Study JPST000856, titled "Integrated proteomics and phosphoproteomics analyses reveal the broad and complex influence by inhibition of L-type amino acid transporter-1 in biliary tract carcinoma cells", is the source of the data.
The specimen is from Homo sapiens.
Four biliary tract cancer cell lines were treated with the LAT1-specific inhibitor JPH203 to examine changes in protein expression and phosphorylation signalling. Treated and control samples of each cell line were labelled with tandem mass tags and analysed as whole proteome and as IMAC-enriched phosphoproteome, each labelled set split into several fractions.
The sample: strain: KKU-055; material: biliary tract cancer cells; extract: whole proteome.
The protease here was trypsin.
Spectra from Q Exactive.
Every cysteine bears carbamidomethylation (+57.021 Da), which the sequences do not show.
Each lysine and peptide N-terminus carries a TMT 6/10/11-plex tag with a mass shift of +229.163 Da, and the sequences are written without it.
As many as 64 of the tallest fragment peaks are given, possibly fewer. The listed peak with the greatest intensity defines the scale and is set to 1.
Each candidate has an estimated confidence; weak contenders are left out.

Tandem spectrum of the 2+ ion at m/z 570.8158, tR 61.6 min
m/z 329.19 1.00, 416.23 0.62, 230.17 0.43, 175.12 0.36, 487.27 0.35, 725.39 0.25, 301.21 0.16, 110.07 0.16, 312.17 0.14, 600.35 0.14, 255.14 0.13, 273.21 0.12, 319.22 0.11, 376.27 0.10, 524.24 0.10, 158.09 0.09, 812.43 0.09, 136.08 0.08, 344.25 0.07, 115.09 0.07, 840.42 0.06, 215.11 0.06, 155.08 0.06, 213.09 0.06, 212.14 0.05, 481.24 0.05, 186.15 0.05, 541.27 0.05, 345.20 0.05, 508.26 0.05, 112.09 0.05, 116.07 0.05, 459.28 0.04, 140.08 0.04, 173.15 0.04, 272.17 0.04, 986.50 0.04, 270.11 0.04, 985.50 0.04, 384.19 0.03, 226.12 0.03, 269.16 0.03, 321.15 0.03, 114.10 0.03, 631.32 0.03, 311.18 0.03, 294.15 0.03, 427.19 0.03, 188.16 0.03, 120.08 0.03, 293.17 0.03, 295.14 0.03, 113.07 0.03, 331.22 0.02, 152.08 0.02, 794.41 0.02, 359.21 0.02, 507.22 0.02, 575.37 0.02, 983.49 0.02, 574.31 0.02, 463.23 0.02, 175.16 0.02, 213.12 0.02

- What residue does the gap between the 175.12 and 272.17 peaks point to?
  The separation is 97.05, consistent with proline (P) at residue mass 97.05.

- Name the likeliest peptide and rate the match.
  AN(deam)AIPDGPR 99%

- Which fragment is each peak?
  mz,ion
112.09,Imm-R-NH3
155.08,internal GP
158.09,y1-NH3
175.12,y1
213.09,internal PD
230.17,cleaved tag
255.14,y2-NH3
270.11,internal PDG
272.17,y2
273.21,a1
301.21,b1
311.18,y3-H2O
312.17,y3-NH3
329.19,y3
416.23,b2
427.19,y4-NH3
459.28,a3
487.27,b3
524.24,y5-NH3
541.27,y5
600.35,b4
725.39,y7
812.43,b6
840.42,y8

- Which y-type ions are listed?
  y1, y2, y3, y5, y7 and y8.